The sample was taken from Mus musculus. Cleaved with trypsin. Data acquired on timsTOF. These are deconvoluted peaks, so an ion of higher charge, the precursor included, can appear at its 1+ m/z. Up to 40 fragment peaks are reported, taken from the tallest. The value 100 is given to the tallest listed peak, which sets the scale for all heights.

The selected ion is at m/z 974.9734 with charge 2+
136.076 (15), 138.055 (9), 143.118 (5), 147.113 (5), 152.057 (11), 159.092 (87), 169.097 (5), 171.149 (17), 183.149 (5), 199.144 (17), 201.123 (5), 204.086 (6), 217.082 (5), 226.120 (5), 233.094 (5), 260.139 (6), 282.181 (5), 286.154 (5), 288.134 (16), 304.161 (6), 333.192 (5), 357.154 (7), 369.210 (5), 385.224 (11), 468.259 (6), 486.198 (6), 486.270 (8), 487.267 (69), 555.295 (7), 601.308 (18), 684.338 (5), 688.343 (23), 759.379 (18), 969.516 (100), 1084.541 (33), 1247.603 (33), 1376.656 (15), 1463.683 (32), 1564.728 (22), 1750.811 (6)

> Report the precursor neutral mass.
Taking the proton mass 1.00728 off the m/z and then multiplying by 2 gives 1947.932 Da.

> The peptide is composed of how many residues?
It contains 17 residues.

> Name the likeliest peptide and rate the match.
VVWTSEYDPLASNPGWK
ID confidence: 99%

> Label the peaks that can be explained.
136.08 imm Y, 147.11 y(1), 159.09 imm W, 171.15 a(2), 199.14 b(2), 217.08 SE internal, 260.14 WT-CO internal, 282.18 PLA internal, 286.15 VW internal, 288.13 WT internal, 333.19 y(2), 385.22 b(3), 468.26 b(4)-H2O, 486.27 b(4), 487.27 y(4), 555.30 b(5)-H2O, 601.31 y(5), 684.34 b(6)-H2O, 688.34 y(6), 759.38 y(7), 969.52 y(9), 1084.54 y(10), 1247.60 y(11), 1376.66 y(12), 1463.68 y(13), 1564.73 y(14), 1750.81 y(15)

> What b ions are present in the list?
b2, b3 and b4.

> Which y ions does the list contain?
y1, y2, y4, y5, y6, y7, y9, y10, y11, y12, y13, y14 and y15.

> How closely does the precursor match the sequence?
theoretical_mz=974.9756; error=-2.3 ppm.